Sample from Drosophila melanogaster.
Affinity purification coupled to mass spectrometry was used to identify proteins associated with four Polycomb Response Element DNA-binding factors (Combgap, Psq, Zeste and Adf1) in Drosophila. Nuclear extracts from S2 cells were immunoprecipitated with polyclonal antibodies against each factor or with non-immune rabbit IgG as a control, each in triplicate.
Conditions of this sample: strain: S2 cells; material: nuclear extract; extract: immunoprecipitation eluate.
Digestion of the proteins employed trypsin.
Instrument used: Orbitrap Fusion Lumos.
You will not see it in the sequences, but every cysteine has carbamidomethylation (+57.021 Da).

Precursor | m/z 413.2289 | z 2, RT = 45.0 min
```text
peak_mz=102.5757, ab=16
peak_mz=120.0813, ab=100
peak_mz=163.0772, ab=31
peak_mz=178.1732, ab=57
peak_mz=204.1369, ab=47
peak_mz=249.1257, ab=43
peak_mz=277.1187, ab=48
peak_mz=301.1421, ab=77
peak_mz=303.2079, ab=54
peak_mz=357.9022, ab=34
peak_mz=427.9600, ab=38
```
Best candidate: FEFVVGK
Assignment confidence: highly likely
Could also be: none in contention
Mods: none | Formula: C41H60N8O10 | Bonds covered: 3 of 6 | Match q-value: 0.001 | Organism: Drosophila melanogaster
Ion assignments: 120.0813: immonium F | 204.1369: y2 | 249.1257: a2 | 277.1187: b2 | 303.2079: y3